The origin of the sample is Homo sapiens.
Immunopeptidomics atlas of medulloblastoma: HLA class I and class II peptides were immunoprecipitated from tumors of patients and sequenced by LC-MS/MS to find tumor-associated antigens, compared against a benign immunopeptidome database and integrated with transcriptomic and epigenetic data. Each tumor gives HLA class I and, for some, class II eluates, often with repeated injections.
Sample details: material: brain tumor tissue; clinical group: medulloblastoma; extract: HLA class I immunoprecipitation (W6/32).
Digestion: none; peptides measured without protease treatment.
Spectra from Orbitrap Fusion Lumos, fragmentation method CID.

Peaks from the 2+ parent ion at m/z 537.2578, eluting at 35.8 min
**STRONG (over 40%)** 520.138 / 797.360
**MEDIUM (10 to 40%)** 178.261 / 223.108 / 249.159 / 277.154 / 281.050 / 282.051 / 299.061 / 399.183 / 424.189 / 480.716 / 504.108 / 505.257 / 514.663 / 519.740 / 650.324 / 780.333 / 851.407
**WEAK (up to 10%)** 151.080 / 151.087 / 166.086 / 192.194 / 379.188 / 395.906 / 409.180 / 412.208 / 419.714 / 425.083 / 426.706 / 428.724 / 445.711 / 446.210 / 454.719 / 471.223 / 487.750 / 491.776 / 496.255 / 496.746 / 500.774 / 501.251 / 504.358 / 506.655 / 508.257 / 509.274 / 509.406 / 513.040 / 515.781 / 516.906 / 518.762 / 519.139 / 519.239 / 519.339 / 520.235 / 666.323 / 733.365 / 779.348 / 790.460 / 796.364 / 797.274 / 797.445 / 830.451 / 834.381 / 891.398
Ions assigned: y1+ = 166.09, y2+ = 223.11, y6+ = 650.32, y7+ = 797.36, y7++ = 399.18, y8++ = 480.72, b2+ = 277.15, b3+ = 424.19, b5+ = 666.32, b7+ = 851.41, b8++ = 454.72, y7-CH4SO+ = 733.37, y7-NH3+ = 780.33, b7-NH3+ = 834.38, b8-NH3+ = 891.40, b8-H2O++ = 445.71, a2+ = 249.16, parent-CH4SO++ = 505.26
Hits: {"LYM(ox)KNGQGF": "confident, 99%"}
Formula: C48H72N12O14S
Calculated mass: 1072.5012 Da
Precursor mass error: -0.1 ppm
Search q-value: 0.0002
Residues whose order the peaks leave open: K4-N5, G6-Q7